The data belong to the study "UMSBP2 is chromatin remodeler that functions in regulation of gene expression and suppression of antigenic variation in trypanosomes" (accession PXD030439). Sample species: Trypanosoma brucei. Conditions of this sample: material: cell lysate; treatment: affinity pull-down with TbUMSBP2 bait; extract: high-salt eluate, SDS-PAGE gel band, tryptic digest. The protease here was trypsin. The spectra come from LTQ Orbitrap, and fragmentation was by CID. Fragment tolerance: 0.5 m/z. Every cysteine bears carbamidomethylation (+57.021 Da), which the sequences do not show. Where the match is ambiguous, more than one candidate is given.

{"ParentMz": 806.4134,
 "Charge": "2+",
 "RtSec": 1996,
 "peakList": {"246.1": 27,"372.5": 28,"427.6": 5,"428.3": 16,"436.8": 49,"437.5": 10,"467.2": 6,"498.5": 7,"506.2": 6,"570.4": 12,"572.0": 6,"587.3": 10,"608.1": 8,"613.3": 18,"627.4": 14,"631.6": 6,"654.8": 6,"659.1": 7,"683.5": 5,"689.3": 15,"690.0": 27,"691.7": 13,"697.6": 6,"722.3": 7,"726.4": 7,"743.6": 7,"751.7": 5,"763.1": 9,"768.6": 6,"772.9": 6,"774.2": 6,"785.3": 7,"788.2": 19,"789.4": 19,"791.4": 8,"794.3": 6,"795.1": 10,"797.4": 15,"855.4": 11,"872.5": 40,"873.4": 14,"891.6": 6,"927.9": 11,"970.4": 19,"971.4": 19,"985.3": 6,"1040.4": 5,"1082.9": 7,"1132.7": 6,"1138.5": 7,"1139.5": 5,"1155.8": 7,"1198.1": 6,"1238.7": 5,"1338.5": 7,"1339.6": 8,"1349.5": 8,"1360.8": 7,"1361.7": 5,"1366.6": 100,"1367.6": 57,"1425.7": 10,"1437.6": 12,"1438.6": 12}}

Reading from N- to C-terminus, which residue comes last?
Arginine, written R.

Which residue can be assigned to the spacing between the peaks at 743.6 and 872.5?
Here the gap is 128.9, a match for glutamate (E) with its residue mass of 129.0.

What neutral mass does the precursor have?
M = (m/z − 1.00728) × 2 = 1610.812 Da.

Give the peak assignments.
246.1 = y2, 372.5 = y6²⁺, 436.8 = y7²⁺, 613.3 = y5-NH3, 689.3 = y11²⁺, 722.3 = b6-H2O, 726.4 = y6-NH3, 743.6 = y6, 763.1 = y12²⁺, 797.4 = prec-H2O²⁺, 855.4 = y7-NH3, 872.5 = y7, 873.4 = y7 isotope, 970.4 = y8-NH3, 1138.5 = b9, 1139.5 = b9 isotope, 1349.5 = b11-NH3, 1366.6 = b11, 1367.6 = b11 isotope, 1437.6 = b12, 1438.6 = b12 isotope

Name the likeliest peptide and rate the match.
SFYNIDELRVEAR
Chance of being right: 0.99
Competing matches: none close

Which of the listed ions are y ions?
y2, y6, y7, y11 and y12.